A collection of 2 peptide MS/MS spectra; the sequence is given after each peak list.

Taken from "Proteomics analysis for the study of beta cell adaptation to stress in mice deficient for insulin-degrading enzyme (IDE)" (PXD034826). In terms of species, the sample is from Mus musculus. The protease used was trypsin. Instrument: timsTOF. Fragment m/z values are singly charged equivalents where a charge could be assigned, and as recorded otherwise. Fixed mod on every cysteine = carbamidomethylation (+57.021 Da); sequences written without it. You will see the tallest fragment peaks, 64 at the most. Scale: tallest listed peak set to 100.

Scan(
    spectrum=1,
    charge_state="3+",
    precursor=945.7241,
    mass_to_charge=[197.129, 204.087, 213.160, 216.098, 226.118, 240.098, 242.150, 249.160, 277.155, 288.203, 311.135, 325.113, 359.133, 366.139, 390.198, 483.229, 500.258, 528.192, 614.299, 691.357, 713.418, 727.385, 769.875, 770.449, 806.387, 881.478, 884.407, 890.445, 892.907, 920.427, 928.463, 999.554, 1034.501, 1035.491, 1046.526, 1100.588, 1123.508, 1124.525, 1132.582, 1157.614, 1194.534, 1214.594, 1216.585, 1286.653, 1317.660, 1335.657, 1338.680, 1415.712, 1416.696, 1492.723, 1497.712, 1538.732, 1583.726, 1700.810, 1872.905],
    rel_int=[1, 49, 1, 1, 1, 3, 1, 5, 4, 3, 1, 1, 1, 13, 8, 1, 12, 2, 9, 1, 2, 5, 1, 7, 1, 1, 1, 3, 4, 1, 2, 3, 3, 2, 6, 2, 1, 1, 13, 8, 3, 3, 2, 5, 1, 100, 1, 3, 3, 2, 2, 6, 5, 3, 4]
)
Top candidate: VIN(HexNAc2Hex8)DTWAWK (90%)
Monoisotopic mass: 2834.1526 Da; Species: Mus musculus; Observed mass: 2834.150 Da; Residues whose order the peaks leave open: V1-I2, T5-K9
Assignments: 204.087 [ox HexNAc] | 213.160 [b2] | 366.139 [ox HexHexNAc] | 528.192 [ox Hex2HexNAc] | 691.357 [y5] | 769.875 [Y2++] | 806.387 [y6] | 920.427 [y7] | 1132.582 [Y0] | 1335.657 [Y1] | 1538.732 [Y2] | 1700.810 [Y3]

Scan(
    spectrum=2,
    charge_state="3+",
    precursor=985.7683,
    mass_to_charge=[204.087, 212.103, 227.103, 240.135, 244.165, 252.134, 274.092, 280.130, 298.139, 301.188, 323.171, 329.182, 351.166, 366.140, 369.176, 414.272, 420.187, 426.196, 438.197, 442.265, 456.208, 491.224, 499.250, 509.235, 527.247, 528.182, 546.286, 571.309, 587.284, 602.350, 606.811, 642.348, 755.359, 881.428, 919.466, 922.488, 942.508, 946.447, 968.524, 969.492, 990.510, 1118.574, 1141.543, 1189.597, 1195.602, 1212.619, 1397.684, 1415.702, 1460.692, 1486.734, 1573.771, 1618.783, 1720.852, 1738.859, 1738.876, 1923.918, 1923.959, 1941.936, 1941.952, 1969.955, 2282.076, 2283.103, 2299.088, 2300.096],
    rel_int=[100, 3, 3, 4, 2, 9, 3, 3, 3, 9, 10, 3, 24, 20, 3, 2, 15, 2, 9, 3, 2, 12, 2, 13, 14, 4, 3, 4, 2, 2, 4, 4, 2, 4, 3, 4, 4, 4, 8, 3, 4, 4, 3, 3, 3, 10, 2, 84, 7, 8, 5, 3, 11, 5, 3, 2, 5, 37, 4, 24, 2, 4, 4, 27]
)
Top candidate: EPAASAPEAQAN(HexNAc2Hex5)STLGPK (90%)
Monoisotopic mass: 2954.2762 Da; Species: Mus musculus; Observed mass: 2954.283 Da; Residues whose order the peaks leave open: E1-P2, P7-N12, S13-T14, P17-K18
Assignments: 204.087 [ox HexNAc] | 227.103 [b2] | 240.135 [int PAA] | 244.165 [y2] | 280.130 [b3-H2O] | 298.139 [b3] | 301.188 [y3] | 351.166 [b4-H2O] | 366.140 [ox HexHexNAc] | 369.176 [b4] | 414.272 [y4] | 426.196 [int PEAQ] | 438.197 [b5-H2O] | 456.208 [b5] | 499.250 [a6] | 509.235 [b6-H2O] | 527.247 [b6] | 602.350 [y6] | 606.811 [y12++] | 968.524 [y10-H2O] | 969.492 [y10-NH3] | 1195.602 [y12-NH3] | 1212.619 [y12] | 1738.859 [Y0] | 1941.936 [Y1]